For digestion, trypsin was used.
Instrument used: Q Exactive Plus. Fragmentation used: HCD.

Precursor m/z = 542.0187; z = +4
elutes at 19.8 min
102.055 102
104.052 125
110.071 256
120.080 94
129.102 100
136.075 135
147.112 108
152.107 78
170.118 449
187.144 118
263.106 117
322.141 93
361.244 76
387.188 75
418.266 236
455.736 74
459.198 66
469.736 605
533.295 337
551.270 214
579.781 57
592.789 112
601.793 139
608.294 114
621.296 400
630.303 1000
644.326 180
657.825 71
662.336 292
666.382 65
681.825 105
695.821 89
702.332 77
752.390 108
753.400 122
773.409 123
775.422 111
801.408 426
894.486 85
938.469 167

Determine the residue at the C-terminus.
That is lysine (K).

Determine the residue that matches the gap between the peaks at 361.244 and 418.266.
The gap comes to 57.022. The residue that fits is glycine (G), residue mass 57.021.

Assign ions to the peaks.
102.055	immonium E
104.052	immonium M
110.071	immonium H
129.102	y1-18
136.075	immonium Y
147.112	y1
322.141	int YTG
361.244	y2
387.188	int DGK[hydroxyisobutyryl]
418.266	y3
459.198	int HYTG
469.736	b8^2
533.295	y4
551.270	b9^2
592.789	b10-18^2
601.793	b10^2
621.296	b11-18^2
630.303	b11^2
644.326	y5-18
662.336	y5
695.821	b12^2
702.332	b6
773.409	a7
775.422	y6
801.408	b7
938.469	b8

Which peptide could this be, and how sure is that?
RGQTC[Carbamidomethyl]VVHYTGMLEDGK[hydroxyisobutyryl]K
Probability: 90%

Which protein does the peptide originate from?
Peptidyl-prolyl cis-trans isomerase FKBP1A (Fkbp1a, P26883), residues 19 to 36.

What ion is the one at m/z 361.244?
The signal at m/z 361.244 corresponds to y2, namely the last 2 residues (KK), charge 1+.

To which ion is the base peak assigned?
m/z 630.303 = b11^2; the first 11 residues (RGQTCVVHYTG), charge 2+.

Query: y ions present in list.
y1, y2, y3, y4, y5 and y6.